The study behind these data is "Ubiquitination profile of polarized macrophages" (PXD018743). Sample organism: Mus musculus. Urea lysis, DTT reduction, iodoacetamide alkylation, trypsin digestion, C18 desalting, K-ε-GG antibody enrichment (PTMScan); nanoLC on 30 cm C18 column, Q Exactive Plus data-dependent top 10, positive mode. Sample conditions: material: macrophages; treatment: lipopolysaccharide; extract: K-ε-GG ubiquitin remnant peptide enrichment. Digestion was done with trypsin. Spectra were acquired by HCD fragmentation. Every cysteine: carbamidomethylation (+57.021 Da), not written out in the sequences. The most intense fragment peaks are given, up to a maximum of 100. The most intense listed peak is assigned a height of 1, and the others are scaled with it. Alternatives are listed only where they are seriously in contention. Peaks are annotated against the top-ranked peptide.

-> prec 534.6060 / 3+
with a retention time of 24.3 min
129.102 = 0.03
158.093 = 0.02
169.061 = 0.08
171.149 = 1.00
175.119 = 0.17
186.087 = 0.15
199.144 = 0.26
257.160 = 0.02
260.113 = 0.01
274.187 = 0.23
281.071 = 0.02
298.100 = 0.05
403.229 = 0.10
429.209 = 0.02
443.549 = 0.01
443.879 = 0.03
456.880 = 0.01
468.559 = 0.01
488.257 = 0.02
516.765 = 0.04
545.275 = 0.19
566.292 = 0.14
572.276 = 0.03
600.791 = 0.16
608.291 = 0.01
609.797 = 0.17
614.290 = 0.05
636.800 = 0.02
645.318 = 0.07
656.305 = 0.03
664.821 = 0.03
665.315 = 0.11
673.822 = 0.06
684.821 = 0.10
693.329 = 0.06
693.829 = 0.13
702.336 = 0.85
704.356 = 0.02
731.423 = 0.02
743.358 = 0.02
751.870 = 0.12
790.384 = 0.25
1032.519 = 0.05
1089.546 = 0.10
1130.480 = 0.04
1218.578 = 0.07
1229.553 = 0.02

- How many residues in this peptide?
  Peptide length = 13 residues.

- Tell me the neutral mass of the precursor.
  First m/z − 1.00728, then × 3: 1600.796 Da.

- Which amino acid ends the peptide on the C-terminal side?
  R = arginine.

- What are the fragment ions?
  y1 +R: 175.119
y2 +V: 274.187
y3 +E: 403.229
y4 +Y: 566.292
y6 +SH: 790.384
y7 +K(gg): 1032.519
y7++: 516.765
y8 +G: 1089.546
y8++: 545.275
y9 +E: 1218.578
y9++: 609.797
y10++ +Q: 673.822
y11++ +G: 702.336
y11+++: 468.559
y12++ +V: 751.870
b2 +VV: 199.144
b11++: 664.821
y1-NH3: 158.093
y2-NH3: 257.160
y9-H2O++: 600.791
y10-NH3++: 665.315
y11-H2O++: 693.329
y11-NH3++: 693.829
y12-NH3++: 743.358
b11-NH3++: 656.305
a2: 171.149
internal-GQ: 186.087
internal-EGK(gg): 429.209

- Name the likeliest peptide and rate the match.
  VVGQEGK(gg)SHYEVR
Probability correct: 99%